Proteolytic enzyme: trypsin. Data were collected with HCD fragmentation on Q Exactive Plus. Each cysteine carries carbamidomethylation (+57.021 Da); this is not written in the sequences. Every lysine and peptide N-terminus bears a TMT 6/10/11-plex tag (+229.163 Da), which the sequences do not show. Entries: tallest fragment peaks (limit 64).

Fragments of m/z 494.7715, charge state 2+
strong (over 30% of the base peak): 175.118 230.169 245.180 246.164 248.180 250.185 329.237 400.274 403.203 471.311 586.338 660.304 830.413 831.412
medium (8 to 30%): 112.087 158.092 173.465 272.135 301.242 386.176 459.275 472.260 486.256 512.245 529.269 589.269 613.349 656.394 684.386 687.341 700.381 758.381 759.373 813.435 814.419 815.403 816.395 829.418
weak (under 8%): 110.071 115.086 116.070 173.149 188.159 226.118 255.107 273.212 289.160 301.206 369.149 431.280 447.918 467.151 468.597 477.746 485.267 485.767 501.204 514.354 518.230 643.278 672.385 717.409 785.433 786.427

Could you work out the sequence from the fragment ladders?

Precursor neutral mass is 987.528 Da (m/z 494.7715, charge state 2+).

Beginning at water plus a proton (19.018), read the y ions from the C-terminus:
y1 175.118: +156.100 = R
y2 289.160: +114.042 = N
y3 403.203: +114.043 = N
y4 518.230: +115.027 = D
y5 589.269: +71.039 = A
y6 660.304: +71.035 = A
From: last y ion; to: whole peptide (MH+); difference: 328.23 = V with the terminal +229.16

Beginning at a proton (1.007), read the b ions from the N-terminus:
b1 329.237: +328.230 = V with the terminal +229.16
b2 400.274: +71.037 = A
b3 471.311: +71.037 = A
b4 586.338: +115.027 = D
b5 700.381: +114.043 = N
b6 814.419: +114.038 = N
Gap from the last b ion to MH+ - H2O: 156.11 = R

The matched sequence, VAADNNR, has a theoretical mass of 987.530 Da.

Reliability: 99%
Peaks accounted for: imm R-NH3 (112.09); y1-NH3 (158.09); y1 (175.12); tag ion (230.17); y2-NH3 (272.14); y2 (289.16); a1 (301.24); b1 (329.24); y3-NH3 (386.18); b2 (400.27); y3 (403.20); b3 (471.31); prec-H2O 2+ (485.77); prec-NH3 2+ (486.26); y4-NH3 (501.20); y4 (518.23); b4 (586.34); y5 (589.27); y6-NH3 (643.28); y6 (660.30); a5 (672.39); b5 (700.38); a6 (786.43); b6 (814.42)
Probable second peptide in the scan: AGTPGAER [z=2] - b3 (459.28); y5 (529.27); b5 (613.35); b6 (684.39); y7 (687.34)